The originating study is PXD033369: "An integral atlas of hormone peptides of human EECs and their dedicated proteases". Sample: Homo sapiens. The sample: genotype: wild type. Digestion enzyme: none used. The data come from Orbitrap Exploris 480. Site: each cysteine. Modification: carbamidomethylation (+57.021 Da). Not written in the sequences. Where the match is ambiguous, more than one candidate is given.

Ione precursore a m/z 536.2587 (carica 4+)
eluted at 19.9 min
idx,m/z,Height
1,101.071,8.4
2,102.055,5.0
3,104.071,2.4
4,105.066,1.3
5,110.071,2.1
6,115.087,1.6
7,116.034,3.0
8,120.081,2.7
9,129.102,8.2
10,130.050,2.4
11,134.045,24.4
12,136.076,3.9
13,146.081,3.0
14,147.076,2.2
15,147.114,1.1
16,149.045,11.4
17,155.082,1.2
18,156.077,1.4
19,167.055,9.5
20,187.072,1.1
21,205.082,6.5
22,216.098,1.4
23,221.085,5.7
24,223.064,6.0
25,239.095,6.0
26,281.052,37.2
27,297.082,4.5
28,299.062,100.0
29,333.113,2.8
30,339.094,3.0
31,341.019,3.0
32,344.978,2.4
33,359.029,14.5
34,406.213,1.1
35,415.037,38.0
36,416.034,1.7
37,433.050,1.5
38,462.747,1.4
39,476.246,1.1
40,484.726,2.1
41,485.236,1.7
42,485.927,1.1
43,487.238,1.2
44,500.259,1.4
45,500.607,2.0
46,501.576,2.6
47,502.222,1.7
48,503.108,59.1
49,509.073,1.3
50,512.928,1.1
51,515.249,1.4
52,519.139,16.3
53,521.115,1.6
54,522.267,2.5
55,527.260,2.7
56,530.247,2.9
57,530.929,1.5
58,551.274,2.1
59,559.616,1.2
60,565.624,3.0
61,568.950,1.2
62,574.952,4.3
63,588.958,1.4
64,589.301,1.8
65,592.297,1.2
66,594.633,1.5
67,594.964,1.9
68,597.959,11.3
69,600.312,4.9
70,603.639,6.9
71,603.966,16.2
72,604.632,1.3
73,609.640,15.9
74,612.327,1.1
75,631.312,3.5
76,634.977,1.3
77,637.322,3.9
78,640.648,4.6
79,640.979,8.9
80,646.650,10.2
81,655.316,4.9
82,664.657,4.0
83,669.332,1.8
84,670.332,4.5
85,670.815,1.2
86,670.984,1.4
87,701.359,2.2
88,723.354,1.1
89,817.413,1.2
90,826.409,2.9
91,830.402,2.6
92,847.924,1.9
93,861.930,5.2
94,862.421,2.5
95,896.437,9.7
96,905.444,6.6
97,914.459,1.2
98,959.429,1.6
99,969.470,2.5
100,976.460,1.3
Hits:
1) RSLQDTEEKSRSFSASQAD (0.99)
Mods: none
Monoisotopic mass: 2140.9985 Da
Precursor mass error: +3.4 ppm
Share of listed intensity explained: 22%
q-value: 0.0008
Protein's organism: Homo sapiens
Stretches of unproven order: R1-D5, K9-S10, R11-F13
Fragment matches: 101.071 is Q immonium, 102.055 is E immonium, 116.034 is y1-H2O, 120.081 is F immonium, 134.045 is y1, 187.072 is y2-H2O, 205.082 is y2, 484.726 is y9^2, 522.267 is b13^3, 551.274 is b14^3, 574.952 is b15^3, 592.297 is y11^2, 600.312 is b5, 603.966 is b16^3, 646.650 is b17^3, 670.332 is b18^3, 701.359 is b6, 826.409 is b14^2, 830.402 is b7, 861.930 is b15^2, 896.437 is b16-H2O^2, 905.444 is b16^2, 969.470 is b17^2